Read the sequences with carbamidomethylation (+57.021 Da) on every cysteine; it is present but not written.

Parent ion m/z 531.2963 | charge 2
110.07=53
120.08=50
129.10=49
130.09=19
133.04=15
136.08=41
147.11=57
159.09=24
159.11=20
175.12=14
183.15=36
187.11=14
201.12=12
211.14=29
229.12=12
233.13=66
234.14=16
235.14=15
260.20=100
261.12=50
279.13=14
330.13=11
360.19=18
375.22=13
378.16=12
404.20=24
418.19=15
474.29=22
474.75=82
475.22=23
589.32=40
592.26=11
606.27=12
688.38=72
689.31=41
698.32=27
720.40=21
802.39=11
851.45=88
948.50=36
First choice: LPYVDVDLK
Confidence: very strong, 99%
Modified residues: none | Elemental formula: C50H80N10O15 | Precursor error: -2.3 ppm | Matched intensity: 73% | Backbone bonds with an ion: 8 of 8 | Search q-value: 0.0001 | From protein: Isocitrate dehydrogenase [NADP] (LOC116307767, A0A6P8J1Y7) | Observed mass: 1060.578 Da | Peptide ends: one end was not made by the enzyme
Fragment annotation: y1 at 147.11, y2 at 260.20, y3 at 375.22, y4 at 474.29, y5 at 589.32, y6 at 688.38, y7 at 851.45, y8 at 948.50, y8^2 at 474.75, b2 at 211.14, b7 at 802.39, y1-18 at 129.10, y1-17 at 130.09, a2 at 183.15, internal DL-28 at 201.12, internal DL at 229.12, internal PY-28 at 233.13, internal PY at 261.12, internal DVD at 330.13, internal PYV at 360.19, internal YVD at 378.16, internal PYVD at 475.22, internal PYVDVD at 689.31, imm(Y) at 136.08

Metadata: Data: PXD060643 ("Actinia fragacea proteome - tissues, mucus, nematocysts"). The material is from Actinia fragacea. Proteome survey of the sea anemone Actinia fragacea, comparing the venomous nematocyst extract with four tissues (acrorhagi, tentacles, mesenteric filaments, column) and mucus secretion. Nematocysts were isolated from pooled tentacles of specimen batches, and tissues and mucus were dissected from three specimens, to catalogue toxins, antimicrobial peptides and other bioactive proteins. Conditions of this sample: extract: SDT buffer protein extract, trypsin digest. Protease used: trypsin. MS instrument: Q Exactive HF | fragmentation: HCD.